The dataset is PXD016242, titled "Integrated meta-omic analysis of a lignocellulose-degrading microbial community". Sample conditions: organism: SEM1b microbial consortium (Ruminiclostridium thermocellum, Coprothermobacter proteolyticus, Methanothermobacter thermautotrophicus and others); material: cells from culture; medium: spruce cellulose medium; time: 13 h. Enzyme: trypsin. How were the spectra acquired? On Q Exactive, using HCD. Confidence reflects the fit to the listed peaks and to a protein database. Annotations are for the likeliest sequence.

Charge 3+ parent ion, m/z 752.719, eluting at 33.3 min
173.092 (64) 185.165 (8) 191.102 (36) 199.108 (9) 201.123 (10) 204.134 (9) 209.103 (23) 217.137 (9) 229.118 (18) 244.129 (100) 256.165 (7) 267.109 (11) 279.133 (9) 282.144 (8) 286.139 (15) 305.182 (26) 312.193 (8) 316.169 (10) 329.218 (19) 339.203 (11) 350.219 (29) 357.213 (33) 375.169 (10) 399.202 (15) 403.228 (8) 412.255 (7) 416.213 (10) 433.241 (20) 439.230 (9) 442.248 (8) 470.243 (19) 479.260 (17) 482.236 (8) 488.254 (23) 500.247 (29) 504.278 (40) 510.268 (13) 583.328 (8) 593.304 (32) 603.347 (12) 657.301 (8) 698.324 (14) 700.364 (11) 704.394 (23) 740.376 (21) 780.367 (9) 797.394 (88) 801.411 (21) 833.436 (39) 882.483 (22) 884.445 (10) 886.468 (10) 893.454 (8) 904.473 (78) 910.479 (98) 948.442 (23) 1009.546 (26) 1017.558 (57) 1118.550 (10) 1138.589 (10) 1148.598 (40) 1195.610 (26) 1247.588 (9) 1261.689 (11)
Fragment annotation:
y2: 191.102
y5: 500.247
y7: 700.364
y8: 801.411
y9: 948.442
y11: 1118.550
y12: 1247.588
b3: 350.219
b4: 479.260
b5: 593.304
b6: 740.376
b7: 797.394
b7++: 399.202
b8: 910.479
b9: 1009.546
b10: 1138.589
b11: 1195.610
y2-H2O: 173.092
y5-H2O: 482.236
y9-CH4SO: 884.445
b7-NH3: 780.367
b8-NH3: 893.454
a2: 185.165
a8: 882.483
int TV: 201.123
int HA: 209.103
int VE: 229.118
int HE: 267.109
int VEG: 286.139
int TTVH: 439.230
Candidate: VIHENFGIVEGLM[+15.9949]TTVHATTA 99%
Modifications: oxidation on M13
Chemical formula: C99H158N26O32S
Explained intensity: 50%
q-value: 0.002
Protein: Glyceraldehyde-3-phosphate dehydrogenase (Cthe_0137, A3DBP9)
Observed mass: 2255.135 Da